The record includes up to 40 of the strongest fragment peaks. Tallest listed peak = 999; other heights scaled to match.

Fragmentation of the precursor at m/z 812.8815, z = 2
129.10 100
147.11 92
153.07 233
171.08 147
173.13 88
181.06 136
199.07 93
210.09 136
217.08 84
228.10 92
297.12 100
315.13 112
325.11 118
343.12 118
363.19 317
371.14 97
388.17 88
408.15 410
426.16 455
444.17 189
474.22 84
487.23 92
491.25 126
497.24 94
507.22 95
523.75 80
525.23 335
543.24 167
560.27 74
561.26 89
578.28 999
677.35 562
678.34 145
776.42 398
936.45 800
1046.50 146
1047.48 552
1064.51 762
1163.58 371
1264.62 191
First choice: ESGSTVQC(+57.02)VVSQSEK
Reliability: very strong
PTMs: carbamidomethylation on C8
Chemical formula: C64H109N19O28S
Calculated monoisotopic mass: 1623.7410 Da
Precursor mass error: +4.6 ppm
Bond coverage: 11 of 14
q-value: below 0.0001
Measured neutral mass: 1623.748 Da
Fragment ions:
ion	m/z
y1	147.11
y3	363.19
y4	491.25
y5	578.28
y6	677.35
y7	776.42
y8	936.45
y9	1064.51
y10	1163.58
y11	1264.62
b2	217.08
b6	561.26
b10	1047.48
y1-H2O	129.10
y4-NH3	474.22
y5-H2O	560.27
y9-H2O	1046.50
y9-H2O++	523.75
b2-H2O	199.07
b4-H2O	343.12
b5-H2O	444.17
b6-H2O	543.24
internal VQC(+57.02)	388.17
internal VQC(+57.02)V	487.23

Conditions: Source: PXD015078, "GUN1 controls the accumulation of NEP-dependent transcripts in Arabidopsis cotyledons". The sample derives from Arabidopsis thaliana. Experimental condition: strain: Col-0; genotype: wild type; material: seedlings (cotyledons); treatment: none (no lincomycin); time: 6 days after sowing; extract: soluble protein fraction. The protein sample was treated with trypsin for digestion. The instrument was Q Exactive.